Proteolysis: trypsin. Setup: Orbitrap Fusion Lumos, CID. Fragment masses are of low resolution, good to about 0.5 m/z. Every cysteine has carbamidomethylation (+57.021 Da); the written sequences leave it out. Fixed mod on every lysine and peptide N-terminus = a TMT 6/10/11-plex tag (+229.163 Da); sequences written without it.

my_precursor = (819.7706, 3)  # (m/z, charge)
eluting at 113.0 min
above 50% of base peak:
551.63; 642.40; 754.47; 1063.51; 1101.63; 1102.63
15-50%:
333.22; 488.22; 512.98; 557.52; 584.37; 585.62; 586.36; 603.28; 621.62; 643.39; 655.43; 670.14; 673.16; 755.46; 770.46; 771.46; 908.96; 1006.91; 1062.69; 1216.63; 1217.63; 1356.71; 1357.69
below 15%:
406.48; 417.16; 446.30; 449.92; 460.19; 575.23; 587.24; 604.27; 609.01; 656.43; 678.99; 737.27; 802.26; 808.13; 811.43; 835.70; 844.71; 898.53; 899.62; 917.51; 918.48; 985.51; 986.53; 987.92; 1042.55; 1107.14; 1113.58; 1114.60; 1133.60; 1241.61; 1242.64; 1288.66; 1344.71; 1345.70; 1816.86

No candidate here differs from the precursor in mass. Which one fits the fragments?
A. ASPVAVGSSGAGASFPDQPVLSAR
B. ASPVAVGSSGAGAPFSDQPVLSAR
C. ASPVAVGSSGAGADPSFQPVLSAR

ASPVAVGSSGAGADPSFQPVLSAR, option C. Matched ions (b and y): 19 for A, 19 for B and 22 for C.

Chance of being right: 99%
Fragment matches: 333.22 [y3], 406.48 [b7++], 446.30 [y4], 449.92 [b8++], 551.63 [y10++], 557.52 [b11++], 584.37 [b4], 609.01 [y11++], 621.62 [b13++], 642.40 [y6], 643.39 [y6 M+1], 655.43 [b5], 656.43 [b5 M+1], 670.14 [b14-H2O++], 673.16 [y13++], 678.99 [b14++], 737.27 [y15++], 754.47 [b6], 755.46 [b6 M+1], 770.46 [y7], 771.46 [y7 M+1], 811.43 [b7], 835.70 [b17-H2O++], 844.71 [b17++], 898.53 [b8], 908.96 [b18++], 917.51 [y8], 985.51 [b9], 1006.91 [b20++], 1042.55 [b10], 1063.51 [b21++], 1101.63 [y10], 1113.58 [b11], 1216.63 [y11], 1241.61 [b13], 1242.64 [b13 M+1], 1344.71 [y13], 1345.70 [y13 M+1], 1356.71 [b14], 1357.69 [b14 M+1]